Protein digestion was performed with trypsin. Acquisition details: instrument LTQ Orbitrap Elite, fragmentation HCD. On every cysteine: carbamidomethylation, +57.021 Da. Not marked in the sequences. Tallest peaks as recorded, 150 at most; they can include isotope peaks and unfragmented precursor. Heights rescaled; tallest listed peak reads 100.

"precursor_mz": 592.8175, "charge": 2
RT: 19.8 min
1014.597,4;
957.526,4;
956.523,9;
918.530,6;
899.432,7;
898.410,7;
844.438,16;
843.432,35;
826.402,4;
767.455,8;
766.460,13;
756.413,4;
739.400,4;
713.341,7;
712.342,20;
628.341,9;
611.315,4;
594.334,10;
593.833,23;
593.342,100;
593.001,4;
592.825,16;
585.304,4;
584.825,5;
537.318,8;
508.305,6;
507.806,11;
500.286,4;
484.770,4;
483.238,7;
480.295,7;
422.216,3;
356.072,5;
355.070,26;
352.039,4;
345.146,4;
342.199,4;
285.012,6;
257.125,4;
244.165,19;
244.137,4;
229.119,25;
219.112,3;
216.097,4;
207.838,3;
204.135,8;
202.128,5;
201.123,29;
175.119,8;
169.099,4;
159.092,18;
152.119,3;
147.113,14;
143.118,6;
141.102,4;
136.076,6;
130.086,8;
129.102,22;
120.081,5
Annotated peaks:
* 147.113 = y1 +K
* 244.165 = y2 +P
* 500.286 = y4 +QQ
* 628.341 = y5 +Q
* 756.413 = y6 +Q
* 843.432 = y7 +S
* 422.216 = y7^2
* 956.523 = y8 +L
* 229.119 = b2 +DL
* 342.199 = b3 +L
* 129.102 = y1-H2O
* 130.086 = y1-NH3
* 611.315 = y5-NH3
* 826.402 = y7-NH3
* 201.123 = a2
* 216.097 = int SQ
* 257.125 = int QQ
* 202.128 = a2 isotope
* 844.438 = y7 isotope
* 957.526 = y8 isotope
Best match: DLLSQQQQPK, very strong
Mass error: +0.6 ppm
Intensity explained: 37%
Cleavages seen: 7 of 9
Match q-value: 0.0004
Residues whose order the peaks leave open: D1-L2